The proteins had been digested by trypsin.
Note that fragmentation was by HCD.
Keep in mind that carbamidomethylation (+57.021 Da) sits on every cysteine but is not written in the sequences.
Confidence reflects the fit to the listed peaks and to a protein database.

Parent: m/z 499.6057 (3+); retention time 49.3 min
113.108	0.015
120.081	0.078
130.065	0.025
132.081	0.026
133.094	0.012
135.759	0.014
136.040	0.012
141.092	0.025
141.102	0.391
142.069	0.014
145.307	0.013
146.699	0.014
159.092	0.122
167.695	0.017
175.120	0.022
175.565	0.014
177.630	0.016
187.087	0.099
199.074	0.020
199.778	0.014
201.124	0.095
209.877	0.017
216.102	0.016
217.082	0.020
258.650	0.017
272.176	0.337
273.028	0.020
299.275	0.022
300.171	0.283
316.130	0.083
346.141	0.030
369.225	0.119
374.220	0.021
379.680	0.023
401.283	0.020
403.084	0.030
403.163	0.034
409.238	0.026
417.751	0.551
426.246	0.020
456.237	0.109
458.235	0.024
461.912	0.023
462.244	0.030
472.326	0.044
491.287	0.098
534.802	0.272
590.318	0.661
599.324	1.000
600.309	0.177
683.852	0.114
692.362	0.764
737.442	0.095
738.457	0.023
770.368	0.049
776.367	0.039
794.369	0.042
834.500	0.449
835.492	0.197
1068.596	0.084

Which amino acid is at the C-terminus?
Arginine (R)

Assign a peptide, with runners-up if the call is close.
IWESFPHQALLR
Assignment confidence: very high

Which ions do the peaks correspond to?
120.081 (Imm-F) | 159.092 (Imm-W) | 175.120 (y1) | 199.074 (int(ES-H2O)) | 217.082 (int(ES)) | 272.176 (a2) | 300.171 (b2) | 316.130 (int(WE)) | 369.225 (y6++) | 401.283 (y3) | 403.163 (int(WES)) | 409.238 (y7-NH3++) | 417.751 (y7++) | 461.912 (y11+++) | 462.244 (y11+++ isotope) | 472.326 (y4) | 491.287 (y8++) | 534.802 (y9++) | 590.318 (y10-H2O++) | 599.324 (y10++) | 683.852 (y11-NH3++) | 692.362 (y11++) | 737.442 (y6) | 834.500 (y7) | 1068.596 (y9)